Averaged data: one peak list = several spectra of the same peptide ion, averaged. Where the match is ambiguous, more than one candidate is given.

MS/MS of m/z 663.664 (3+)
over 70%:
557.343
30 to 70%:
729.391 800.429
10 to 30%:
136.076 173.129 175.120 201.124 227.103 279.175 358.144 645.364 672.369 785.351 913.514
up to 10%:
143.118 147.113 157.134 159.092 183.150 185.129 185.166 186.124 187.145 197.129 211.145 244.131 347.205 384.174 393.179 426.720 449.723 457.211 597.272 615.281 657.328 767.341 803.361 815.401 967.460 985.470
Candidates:
#1 LSPEMVSAC(cam)TLAGDPITAR: very high, 99%
Monoisotopic mass: 1987.9707 Da
Intensity explained: 72%
Backbone bonds with an ion: 10 of 18
Peaks accounted for:
157.13: internal-LA-CO
173.13: a2
175.12: y1
183.15: internal-PI-CO
185.13: internal-LA
201.12: b2
211.15: internal-PI
227.10: internal-PE
279.18: y5++
347.21: y3
358.14: internal-PEM
457.21: internal-PEMV
557.34: y5
615.28: internal-PEMVSA
657.33: b6
672.37: y6
729.39: y7
800.43: y8
815.40: b8
913.51: y9

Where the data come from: The analysed material came from Escherichia coli. Acquired with HCD fragmentation.